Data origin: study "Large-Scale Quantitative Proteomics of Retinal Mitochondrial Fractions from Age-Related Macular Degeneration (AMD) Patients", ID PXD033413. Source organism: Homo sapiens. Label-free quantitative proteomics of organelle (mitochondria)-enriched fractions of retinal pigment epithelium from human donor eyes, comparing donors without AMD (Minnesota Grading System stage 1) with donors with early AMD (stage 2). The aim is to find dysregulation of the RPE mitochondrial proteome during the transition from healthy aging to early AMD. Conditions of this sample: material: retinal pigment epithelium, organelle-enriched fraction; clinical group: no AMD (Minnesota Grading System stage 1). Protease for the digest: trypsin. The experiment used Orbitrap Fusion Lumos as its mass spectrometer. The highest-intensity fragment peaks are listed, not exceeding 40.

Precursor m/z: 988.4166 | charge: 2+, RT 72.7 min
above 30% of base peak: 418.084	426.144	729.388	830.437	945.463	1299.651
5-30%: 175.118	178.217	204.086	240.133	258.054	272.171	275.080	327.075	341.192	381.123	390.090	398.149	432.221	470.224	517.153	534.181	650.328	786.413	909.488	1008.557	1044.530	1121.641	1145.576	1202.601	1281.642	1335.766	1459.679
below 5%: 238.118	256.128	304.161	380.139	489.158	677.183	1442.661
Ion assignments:
- 175.118: y1 +R
- 304.161: y2 +E
- 432.221: y3 +Q
- 729.388: y6 +PSL
- 830.437: y7 +T
- 945.463: y8 +D
- 1044.530: y9 +V
- 1145.576: y10 +T
- 1202.601: y11 +G
- 1299.651: y12 +P
- 650.328: y12^2+
- 1459.679: y13 +C[Carbamidomethyl]
- 258.054: b2 +C[Carbamidomethyl]N[Ammonia-loss]
- 418.084: b3 +C[Carbamidomethyl]
- 517.153: b4 +V
- 677.183: b5 +C[Carbamidomethyl]
- 1281.642: y12-18
- 1442.661: y13-17
- 390.090: a3
- 489.158: a4
- 238.118: PGT-18 internal
- 256.128: PGT internal
- 470.224: PGTVD internal
Proposed sequence: C[Carbamidomethyl]N[Ammonia-loss]C[Carbamidomethyl]VC[Carbamidomethyl]PGTVDTPSLQER
Probability: 75%